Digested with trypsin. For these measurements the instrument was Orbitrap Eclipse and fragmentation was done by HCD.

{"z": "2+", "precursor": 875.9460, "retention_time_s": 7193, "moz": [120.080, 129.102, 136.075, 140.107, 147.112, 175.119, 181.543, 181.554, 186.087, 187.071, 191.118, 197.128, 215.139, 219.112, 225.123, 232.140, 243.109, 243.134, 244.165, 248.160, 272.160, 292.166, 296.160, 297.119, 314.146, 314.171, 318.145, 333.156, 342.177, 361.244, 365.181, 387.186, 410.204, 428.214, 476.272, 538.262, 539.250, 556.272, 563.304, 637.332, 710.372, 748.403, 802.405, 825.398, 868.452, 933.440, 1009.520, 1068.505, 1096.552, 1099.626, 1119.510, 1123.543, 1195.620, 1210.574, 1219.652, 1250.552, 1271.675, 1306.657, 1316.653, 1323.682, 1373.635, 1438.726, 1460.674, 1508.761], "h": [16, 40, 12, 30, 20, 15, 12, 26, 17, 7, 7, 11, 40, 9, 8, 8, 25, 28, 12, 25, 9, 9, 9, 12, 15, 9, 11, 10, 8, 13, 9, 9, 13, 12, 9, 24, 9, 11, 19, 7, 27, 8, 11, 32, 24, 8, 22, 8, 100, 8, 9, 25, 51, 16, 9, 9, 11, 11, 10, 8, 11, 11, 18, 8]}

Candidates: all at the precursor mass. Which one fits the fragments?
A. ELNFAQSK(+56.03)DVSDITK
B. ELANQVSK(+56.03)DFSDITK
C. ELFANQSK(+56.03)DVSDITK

B = ELANQVSK(+56.03)DFSDITK. Matched b and y ions stand at 7 for A, 16 for B and 7 for C.

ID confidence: 0.90
Peaks accounted for:
  1096.55 y9
  1195.62 y10
  215.14 a2
  129.10 y1-H2O
  825.40 y7
  243.13 b2
  710.37 y6
  243.11 int. NQ
  248.16 y2
  538.26 b5-H2O
  1009.52 y8
  147.11 y1
  563.30 y5
  186.09 int. AN
  120.08 Imm-F
  314.15 int. ANQ
  410.20 b4-H2O
  361.24 y3
  244.17 int. SK(+56.03)-CO
  428.21 b4
  556.27 b5
  1306.66 y11-NH3
  476.27 y4
  314.17 b3
  272.16 int. SK(+56.03)
  539.25 b5-NH3
  296.16 b3-H2O
  387.19 int. SK(+56.03)D
  1323.68 y11
  1508.76 y13
  225.12 b2-H2O
  342.18 int. NQV
  637.33 b6-H2O